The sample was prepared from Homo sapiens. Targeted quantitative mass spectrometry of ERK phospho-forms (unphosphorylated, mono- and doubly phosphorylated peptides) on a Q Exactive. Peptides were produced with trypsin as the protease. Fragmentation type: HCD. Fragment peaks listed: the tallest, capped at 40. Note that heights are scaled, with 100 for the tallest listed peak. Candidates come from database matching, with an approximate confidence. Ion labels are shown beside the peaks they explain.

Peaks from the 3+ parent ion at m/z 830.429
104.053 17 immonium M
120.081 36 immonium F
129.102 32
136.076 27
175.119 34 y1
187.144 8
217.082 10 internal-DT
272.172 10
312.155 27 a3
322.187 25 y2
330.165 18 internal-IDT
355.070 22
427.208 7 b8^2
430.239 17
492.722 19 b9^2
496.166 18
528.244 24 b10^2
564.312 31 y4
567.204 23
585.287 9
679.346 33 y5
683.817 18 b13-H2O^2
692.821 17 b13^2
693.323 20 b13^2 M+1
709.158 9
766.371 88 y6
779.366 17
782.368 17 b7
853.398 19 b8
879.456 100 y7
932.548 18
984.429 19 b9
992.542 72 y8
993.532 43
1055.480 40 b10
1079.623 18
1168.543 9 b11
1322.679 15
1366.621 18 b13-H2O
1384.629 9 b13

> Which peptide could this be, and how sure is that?
(-17.03)-QVEKANEAMAIDTLLISDELFR
Match confidence: secure, 99%

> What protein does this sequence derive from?
Protein pelota homolog (PELO, Q9BRX2), residues 298 to 319.